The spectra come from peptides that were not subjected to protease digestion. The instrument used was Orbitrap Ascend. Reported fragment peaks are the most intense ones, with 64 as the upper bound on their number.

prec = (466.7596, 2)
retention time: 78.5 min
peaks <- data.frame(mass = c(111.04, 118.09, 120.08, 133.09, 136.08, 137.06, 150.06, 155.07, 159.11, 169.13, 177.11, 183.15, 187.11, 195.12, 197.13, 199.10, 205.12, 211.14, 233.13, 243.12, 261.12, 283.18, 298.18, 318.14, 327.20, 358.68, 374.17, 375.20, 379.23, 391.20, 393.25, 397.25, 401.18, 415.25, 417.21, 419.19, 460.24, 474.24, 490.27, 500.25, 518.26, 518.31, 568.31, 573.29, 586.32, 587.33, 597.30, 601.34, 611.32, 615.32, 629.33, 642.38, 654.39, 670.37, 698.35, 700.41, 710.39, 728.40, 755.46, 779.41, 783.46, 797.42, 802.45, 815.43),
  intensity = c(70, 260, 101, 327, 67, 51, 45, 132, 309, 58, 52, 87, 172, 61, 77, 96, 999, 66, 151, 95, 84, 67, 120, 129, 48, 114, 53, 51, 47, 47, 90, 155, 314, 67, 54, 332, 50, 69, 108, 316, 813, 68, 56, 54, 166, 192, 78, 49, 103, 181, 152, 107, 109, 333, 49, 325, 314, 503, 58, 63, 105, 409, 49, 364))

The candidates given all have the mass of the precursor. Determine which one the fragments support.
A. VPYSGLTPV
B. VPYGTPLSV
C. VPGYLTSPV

B; VPYGTPLSV. b and y ions that find a matching peak: 3 for A, 9 for B and 4 for C.

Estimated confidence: 0.90
Alternatives: PVYGTPLSV (confidence 0.10)
Peak assignments (best match): 118.09 [y1], 205.12 [y2], 415.25 [y4], 197.13 [b2], 417.21 [b4], 518.26 [b5], 615.32 [b6], 728.40 [b7], 815.43 [b8], 187.11 [y2-18], 397.25 [y4-18], 500.25 [b5-18], 597.30 [b6-18], 710.39 [b7-18], 797.42 [b8-18], 169.13 [a2], 490.27 [a5], 700.41 [a7], 183.15 [int(PL-28)], 211.14 [int(PL)], 233.13 [int(PY-28)], 261.12 [int(PY)], 298.18 [int(PLS)], 318.14 [int(PYG)], 419.19 [int(PYGT)], 629.33 [int(PYGTPL)], 136.08 [immonium Y]